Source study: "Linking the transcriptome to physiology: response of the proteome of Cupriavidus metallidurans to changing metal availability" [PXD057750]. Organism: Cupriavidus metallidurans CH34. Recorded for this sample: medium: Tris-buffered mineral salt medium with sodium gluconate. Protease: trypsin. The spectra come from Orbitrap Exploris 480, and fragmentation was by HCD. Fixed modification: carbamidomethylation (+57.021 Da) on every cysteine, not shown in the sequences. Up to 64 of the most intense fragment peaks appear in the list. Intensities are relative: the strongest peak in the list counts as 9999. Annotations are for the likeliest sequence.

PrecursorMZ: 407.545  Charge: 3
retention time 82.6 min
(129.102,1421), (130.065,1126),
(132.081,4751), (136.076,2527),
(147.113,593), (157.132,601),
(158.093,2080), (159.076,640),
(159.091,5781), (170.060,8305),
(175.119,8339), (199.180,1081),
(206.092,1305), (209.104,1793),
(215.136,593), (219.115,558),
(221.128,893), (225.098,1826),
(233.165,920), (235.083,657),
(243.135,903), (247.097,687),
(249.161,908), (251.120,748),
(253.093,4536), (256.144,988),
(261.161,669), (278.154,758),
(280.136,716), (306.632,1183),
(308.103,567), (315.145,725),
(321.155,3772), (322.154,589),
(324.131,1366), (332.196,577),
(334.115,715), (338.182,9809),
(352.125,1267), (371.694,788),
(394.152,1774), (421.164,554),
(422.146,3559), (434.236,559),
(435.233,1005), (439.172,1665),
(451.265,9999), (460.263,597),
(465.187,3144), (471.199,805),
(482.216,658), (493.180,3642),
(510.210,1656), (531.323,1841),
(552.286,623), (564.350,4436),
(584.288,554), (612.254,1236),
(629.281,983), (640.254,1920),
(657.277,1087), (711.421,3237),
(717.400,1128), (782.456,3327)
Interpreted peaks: 175.12 [y1 +R], 338.18 [y2 +Y], 451.27 [y3 +I], 564.35 [y4 +L], 711.42 [y5 +F], 782.46 [y6 +A], 460.26 [y7++ +H], 439.17 [b3 +WDH], 510.21 [b4 +A], 657.28 [b5 +F], 158.09 [y1-NH3], 321.16 [y2-NH3], 434.24 [y3-NH3], 421.16 [b3-H2O], 482.22 [a4], 629.28 [a5], 209.10 [internal HA], 225.10 [internal DH-CO], 233.17 [internal FL-CO], 253.09 [internal DH], 261.16 [internal FL], 324.13 [internal DHA], 332.20 [internal AFL], 471.20 [internal DHAF], 136.08 [Imm-Y], 159.09 [Imm-W]
Assignment: WDHAFLIYR 0.99
Calculated mass: 1219.6138 Da; Explained intensity: 57%; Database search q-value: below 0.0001; Protein: 6-carboxy-5,6,7,8-tetrahydropterin synthase (ptpS, Q1LN21); Residues: 74-82; Organism: Cupriavidus metallidurans; Order not shown by the fragments: W1-D2